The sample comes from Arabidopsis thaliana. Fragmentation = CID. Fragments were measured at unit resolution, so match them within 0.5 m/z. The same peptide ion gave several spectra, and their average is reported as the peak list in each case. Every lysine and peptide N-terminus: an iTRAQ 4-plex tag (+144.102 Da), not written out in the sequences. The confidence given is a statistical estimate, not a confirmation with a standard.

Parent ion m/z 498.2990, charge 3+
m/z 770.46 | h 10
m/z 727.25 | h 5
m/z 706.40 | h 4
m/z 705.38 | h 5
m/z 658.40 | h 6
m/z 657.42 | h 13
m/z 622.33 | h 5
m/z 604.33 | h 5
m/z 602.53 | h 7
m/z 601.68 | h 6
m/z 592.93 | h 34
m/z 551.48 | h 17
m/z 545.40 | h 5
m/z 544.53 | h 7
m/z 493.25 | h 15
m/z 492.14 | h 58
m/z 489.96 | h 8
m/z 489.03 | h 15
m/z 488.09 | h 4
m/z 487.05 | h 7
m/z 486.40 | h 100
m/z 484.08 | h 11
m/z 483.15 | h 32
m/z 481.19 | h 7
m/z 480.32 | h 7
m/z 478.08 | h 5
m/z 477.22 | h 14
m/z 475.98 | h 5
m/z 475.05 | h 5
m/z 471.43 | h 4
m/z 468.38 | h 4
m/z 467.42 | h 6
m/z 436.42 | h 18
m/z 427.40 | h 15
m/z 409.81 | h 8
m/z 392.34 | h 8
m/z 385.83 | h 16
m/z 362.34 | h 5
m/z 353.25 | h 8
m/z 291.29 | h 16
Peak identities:
291.29 → y1 +K
392.34 → y2 +T
622.33 → y4 +ET
544.53 → b5
657.42 → b6 +L
770.46 → b7 +L
385.83 → b7²⁺
436.42 → b8²⁺ +T
705.38 → y5-H2O
427.40 → b8-H2O²⁺
592.93 → b11-H2O²⁺
551.48 → b10²⁺ or y9-H2O²⁺
658.40 → b6 13C
Likeliest peptide: TAGGLLLTETTK [very strong, 99%]
Modifications: only the fixed ones; Elemental formula: C60[13C]6H117N15[15N]2O21; Monoisotopic mass: 1491.8752 Da; Bonds covered: 6 of 11; Protein: 20 kDa chaperonin, chloroplastic (CPN20, O65282); Residues: 178-189; Species: Arabidopsis thaliana; Stretches of unproven order: T1-L5, E9-T10